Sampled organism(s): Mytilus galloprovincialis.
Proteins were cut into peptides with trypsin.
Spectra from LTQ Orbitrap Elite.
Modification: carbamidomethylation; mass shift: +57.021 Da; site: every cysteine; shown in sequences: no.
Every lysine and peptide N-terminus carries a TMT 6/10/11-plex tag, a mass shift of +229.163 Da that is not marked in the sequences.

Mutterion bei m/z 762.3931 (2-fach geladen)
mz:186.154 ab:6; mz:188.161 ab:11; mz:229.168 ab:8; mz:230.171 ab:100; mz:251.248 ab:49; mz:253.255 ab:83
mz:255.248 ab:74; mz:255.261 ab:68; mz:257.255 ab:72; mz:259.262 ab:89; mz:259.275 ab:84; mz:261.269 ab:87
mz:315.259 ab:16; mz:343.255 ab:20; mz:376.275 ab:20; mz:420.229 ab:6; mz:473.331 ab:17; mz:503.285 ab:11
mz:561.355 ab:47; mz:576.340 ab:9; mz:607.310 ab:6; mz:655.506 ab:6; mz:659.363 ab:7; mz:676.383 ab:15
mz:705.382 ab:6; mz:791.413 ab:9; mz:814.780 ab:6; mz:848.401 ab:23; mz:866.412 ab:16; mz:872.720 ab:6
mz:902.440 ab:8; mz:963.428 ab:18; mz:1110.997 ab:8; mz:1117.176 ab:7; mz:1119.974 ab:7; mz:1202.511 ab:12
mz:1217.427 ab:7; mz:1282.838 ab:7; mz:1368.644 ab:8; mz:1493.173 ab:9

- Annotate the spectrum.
  376.275 y1 +K, 561.355 y3 +GQ, 676.383 y4 +N(+0.98), 791.413 y5 +D, 343.255 b1 +L, 503.285 b2 +C, 848.401 b5 +TED, 963.428 b6 +N(+0.98), 902.440 y6-H2O, 315.259 a1, 576.340 a3, 230.171 whole tag

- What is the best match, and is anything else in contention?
  LCTEDN(+0.98)GQK
Confidence: 0.99
Close rivals: none close

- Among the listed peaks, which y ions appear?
  y1, y3, y4 and y5.

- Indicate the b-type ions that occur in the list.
  b1, b2, b5 and b6.